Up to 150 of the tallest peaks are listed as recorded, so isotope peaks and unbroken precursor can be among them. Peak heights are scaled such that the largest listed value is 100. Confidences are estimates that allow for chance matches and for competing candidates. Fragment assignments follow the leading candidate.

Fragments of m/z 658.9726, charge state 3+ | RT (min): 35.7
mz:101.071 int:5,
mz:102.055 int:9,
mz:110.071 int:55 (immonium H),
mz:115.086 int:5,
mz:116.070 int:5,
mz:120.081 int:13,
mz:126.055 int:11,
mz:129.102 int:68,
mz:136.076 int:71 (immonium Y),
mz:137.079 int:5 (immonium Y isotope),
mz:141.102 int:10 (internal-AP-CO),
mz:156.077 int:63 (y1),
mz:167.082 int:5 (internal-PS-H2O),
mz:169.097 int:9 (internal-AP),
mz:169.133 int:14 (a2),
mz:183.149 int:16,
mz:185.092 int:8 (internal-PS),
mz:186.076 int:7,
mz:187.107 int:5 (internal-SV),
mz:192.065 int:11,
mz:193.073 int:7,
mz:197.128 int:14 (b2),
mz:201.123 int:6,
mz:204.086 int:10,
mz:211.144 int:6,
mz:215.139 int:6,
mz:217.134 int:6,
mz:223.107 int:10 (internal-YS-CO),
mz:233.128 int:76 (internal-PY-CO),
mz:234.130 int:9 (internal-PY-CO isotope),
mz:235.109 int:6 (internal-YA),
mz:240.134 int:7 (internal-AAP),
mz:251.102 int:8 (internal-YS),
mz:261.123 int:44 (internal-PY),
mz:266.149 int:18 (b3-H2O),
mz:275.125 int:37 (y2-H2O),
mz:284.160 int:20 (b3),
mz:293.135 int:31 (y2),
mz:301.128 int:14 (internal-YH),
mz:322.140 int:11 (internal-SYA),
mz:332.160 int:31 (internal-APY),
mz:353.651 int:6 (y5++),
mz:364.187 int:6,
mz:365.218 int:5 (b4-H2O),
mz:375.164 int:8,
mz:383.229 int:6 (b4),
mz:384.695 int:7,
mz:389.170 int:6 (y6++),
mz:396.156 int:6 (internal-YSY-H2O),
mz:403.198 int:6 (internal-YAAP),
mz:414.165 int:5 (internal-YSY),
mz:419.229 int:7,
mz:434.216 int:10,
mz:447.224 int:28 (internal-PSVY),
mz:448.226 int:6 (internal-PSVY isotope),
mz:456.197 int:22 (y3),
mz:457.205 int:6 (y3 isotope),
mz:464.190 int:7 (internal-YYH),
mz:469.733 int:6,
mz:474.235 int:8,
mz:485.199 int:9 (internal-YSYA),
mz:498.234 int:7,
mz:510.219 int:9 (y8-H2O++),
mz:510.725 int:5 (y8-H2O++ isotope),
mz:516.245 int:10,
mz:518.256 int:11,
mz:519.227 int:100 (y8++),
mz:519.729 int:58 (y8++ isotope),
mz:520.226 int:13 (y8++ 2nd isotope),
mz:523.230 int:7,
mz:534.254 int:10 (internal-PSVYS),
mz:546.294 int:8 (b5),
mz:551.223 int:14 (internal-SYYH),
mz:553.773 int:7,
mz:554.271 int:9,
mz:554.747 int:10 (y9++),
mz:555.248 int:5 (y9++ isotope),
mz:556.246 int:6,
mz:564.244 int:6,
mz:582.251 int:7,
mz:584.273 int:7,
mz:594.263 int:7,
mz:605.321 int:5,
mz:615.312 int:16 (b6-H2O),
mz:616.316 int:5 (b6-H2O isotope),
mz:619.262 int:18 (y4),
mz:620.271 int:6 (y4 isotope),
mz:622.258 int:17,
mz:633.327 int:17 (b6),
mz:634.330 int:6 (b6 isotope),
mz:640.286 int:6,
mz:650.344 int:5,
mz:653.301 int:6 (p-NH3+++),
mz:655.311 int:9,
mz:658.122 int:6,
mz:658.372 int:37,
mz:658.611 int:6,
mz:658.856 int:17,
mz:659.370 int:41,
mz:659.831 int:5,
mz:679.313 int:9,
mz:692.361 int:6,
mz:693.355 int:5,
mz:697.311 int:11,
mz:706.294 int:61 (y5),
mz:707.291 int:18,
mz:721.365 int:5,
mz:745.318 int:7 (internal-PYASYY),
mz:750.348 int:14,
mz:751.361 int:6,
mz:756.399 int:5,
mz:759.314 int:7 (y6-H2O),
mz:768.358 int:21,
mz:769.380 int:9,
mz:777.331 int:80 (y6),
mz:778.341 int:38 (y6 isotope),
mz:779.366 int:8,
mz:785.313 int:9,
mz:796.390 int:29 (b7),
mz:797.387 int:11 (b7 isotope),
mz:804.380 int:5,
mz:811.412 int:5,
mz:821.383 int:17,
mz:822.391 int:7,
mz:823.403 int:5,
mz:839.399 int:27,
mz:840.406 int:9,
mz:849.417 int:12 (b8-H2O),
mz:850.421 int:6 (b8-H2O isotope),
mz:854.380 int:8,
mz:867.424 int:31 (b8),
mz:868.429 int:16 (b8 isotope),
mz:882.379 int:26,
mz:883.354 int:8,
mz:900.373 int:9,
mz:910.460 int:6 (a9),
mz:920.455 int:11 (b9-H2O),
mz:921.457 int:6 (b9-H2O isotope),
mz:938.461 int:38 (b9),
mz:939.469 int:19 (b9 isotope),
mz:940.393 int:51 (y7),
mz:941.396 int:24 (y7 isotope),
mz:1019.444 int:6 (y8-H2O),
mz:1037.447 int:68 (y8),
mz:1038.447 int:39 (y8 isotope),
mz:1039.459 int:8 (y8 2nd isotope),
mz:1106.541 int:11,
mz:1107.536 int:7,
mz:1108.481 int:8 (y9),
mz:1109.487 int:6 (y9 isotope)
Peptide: VPSVYSYAAPYASYYHH 0.90 or PVSVYSYAAPYASYYHH 0.05
These differ by one swap of neighbours.
PTMs: none | Formula: C95H123N21O26 | Theoretical neutral mass: 1973.8948 Da | Intensity explained: 68% | Bonds covered: 15 of 16 | Stretches of unproven order: V1-P2

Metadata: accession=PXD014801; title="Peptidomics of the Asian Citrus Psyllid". Source organism: Diaphorina citri. Protease treatment was omitted before the peptides were measured. The measurements were made on Orbitrap Fusion Lumos.